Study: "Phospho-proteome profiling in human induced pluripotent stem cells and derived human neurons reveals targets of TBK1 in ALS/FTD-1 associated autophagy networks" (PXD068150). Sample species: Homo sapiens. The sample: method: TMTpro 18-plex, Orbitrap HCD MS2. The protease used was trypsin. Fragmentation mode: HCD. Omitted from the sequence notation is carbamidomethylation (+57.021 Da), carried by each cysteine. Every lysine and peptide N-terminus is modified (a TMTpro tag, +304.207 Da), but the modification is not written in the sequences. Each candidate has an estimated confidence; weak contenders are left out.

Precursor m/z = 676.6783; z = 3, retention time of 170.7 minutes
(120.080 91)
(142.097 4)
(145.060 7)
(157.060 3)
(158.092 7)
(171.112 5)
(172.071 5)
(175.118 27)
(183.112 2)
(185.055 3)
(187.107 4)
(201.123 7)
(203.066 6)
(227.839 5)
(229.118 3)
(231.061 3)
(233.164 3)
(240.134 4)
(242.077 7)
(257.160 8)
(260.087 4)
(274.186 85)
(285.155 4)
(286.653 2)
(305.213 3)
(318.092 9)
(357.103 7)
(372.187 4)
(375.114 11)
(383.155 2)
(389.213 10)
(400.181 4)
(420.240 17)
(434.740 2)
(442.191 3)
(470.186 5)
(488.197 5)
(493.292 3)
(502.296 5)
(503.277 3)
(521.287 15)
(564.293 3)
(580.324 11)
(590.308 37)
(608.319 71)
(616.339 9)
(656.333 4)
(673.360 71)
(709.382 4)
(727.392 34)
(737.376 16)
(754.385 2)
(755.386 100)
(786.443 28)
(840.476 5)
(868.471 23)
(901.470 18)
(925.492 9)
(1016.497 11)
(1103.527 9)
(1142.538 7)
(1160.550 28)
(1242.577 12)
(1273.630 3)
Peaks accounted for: 175.118 y1, 274.186 y2, 389.213 y3, 502.296 y4, 616.339 y5, 673.360 y6, 786.443 y7, 901.470 y8, 1016.497 y9, 1103.527 y10, 1160.550 y11, 1273.630 y12, 420.240 b1, 521.287 b2, 608.319 b3, 755.386 b4, 868.471 b5, 925.492 b6, 1242.577 b9, 158.092 y1-17, 257.160 y2-17, 372.187 y3-17, 656.333 y6-17, 1142.538 y11-18, 503.277 b2-18, 590.308 b3-18, 737.376 b4-18, 493.292 a2, 580.324 a3, 727.392 a4, 840.476 a5, 145.060 internal-GS, 171.112 internal-LG, 172.071 internal-GN, 185.055 internal-SD-18, 201.123 internal-DI-28, 203.066 internal-SD, 229.118 internal-DI, 231.061 internal-DD, 242.077 internal-GSD-18, 260.087 internal-GSD, 285.155 internal-IGN, 318.092 internal-SDD, 375.114 internal-GSDD, 400.181 internal-DIGN, 120.080 imm F, 305.213 cleaved tag
Candidates:
* DTSFLGSDDIGNIDVR 99%
PTMs: only the fixed ones; Elemental formula: C80[13C]7H139N21[15N]2O32; Error: -0.1 ppm; Matched intensity: 93%; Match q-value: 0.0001; Source protein: E3 SUMO-protein ligase RanBP2 (RANBP2, P49792); Taxon: Homo sapiens; Order not fixed by the main ion series: none